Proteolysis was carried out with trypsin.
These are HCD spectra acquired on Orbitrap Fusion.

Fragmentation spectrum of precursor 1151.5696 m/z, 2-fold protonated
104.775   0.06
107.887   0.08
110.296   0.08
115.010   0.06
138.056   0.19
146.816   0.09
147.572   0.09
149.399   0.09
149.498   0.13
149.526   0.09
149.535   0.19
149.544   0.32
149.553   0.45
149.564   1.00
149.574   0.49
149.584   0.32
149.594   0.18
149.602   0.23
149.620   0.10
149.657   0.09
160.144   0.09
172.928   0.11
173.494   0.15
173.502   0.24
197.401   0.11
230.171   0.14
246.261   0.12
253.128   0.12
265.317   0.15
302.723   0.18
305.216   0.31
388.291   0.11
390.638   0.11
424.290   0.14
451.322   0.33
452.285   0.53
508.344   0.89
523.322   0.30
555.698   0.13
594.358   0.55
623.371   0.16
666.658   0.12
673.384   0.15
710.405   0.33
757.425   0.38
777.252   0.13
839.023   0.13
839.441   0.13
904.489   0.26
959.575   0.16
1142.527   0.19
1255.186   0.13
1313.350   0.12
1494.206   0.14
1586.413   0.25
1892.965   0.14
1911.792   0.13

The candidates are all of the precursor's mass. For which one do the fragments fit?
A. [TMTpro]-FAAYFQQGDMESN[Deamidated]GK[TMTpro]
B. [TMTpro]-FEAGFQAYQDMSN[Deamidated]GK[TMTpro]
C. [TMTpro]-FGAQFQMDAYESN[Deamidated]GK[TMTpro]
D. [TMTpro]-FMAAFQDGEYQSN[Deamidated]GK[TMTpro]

[TMTpro]-FAAYFQQGDMESN[Deamidated]GK[TMTpro] (A).

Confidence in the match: 0.99
Assigned peaks:
| m/z | ion |
|---|---|
| 508.344 | y2 |
| 594.358 | b3 |
| 452.285 | b1 |
| 757.425 | b4 |
| 451.322 | y1 |
| 710.405 | y4 |
| 305.216 | cleaved tag |
| 523.322 | b2 |
| 904.489 | b5 |
| 1142.527 | y8 |
| 623.371 | y3 |
| 424.290 | a1 |
| 839.441 | y5 |